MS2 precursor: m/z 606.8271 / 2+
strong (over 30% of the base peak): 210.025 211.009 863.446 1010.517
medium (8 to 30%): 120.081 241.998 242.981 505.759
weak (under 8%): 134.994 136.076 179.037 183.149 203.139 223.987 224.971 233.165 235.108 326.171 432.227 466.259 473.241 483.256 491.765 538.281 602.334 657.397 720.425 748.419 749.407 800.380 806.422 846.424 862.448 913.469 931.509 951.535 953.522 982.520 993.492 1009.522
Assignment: GGFNR[+6.0201]PLDFIA (confidence 99%)
PTMs: a heavy SILAC label on R5 | Theoretical neutral mass: 1211.6394 Da | Share of listed intensity explained: 56% | Bond coverage: 5 of 10 | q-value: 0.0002 | From protein: U4/U6.U5 small nuclear ribonucleoprotein 27 kDa protein (SNRNP27, Q8WVK2) | Protein positions: 145-155 | Taxon: Homo sapiens | Observed mass: 1211.640 Da | Order not shown by the fragments: G1-F3, N4-R5, P6-L7, I10-A11
Fragment annotation: {"863.446": "b8+", "1010.517": "b9+", "120.081": "Imm-F", "505.759": "b9++", "538.281": "b5+", "982.520": "a9+", "748.419": "b7+", "432.227": "b8++", "846.424": "b8-NH3+", "203.139": "y2+", "326.171": "int PLD", "951.535": "y8+", "720.425": "a7+", "473.241": "int PLDF", "993.492": "b9-NH3+"}

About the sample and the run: The biological source of the sample is Homo sapiens. The study captures proteins bound to CGG repeat RNA inside cells to find regulators of repeat-associated non-AUG (RAN) translation in FXTAS. HEK293T cells were SILAC-labelled, with light cells expressing a PP7-tagged AUG-nLuc control RNA, medium cells a CGG100 repeat RNA and heavy cells a GGGGCC70 repeat RNA. Tagged RNAs were pulled down via FLAG-tagged PP7 coat protein under basal conditions or after thapsigargin-induced stress, in two independent experiments. Conditions of this sample: strain: HEK293T; material: cells; extract: FLAG pull-down of PP7-tagged RNA. Enzyme: trypsin. Instrument: Orbitrap Fusion, HCD.